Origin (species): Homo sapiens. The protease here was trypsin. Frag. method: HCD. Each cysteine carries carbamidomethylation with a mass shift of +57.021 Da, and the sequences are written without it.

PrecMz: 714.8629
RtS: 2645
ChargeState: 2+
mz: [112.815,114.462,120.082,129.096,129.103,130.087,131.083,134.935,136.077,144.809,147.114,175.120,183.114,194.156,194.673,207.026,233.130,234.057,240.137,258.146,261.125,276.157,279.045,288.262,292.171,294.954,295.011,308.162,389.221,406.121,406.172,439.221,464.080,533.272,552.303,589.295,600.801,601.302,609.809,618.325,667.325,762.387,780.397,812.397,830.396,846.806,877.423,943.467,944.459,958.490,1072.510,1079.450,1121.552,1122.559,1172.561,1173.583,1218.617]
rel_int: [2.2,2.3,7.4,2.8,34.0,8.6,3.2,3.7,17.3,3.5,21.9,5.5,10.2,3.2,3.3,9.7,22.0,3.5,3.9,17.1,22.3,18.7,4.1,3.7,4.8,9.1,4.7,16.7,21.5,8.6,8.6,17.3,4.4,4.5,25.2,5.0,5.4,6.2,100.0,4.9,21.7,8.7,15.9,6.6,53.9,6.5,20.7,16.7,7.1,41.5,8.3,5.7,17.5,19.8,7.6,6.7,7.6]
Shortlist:
1) [-17.0265]-QVPYKYDLYEK - high, 99%
PTMs: cyclisation to pyroglutamate on the N-terminus | Share of listed intensity explained: 77% | Bond coverage: 9 of 10 | Source protein: Zinc finger protein 1 homolog (ZFP1, Q6P2D0) | Location: 101-111 | Protein's organism: Homo sapiens | Measured neutral mass: 1427.711 Da
Fragment assignments: 609.809 (y(9)++); 830.396 (y(6)+); 958.490 (y(7)+); 129.103 (y(1)-H2O+); 552.303 (y(4)+); 261.125 (PY internal); 233.130 (PY-CO internal); 147.114 (y(1)+); 667.325 (y(5)+); 389.221 (PYK internal); 877.423 (b(7)+); 1122.559 (y(8)+ isotope); 276.157 (y(2)+); 1121.552 (y(8)+); 136.077 (immonium Y); 439.221 (y(3)+); 258.146 (y(2)-H2O+); 308.162 (b(3)+); 780.397 (PYKYDL internal); 183.114 (a(2)+); 762.387 (b(6)+); 130.087 (y(1)-NH3+); 1218.617 (y(9)+); 812.397 (y(6)-H2O+); 601.302 (y(9)-NH3++); 600.801 (y(9)-H2O++)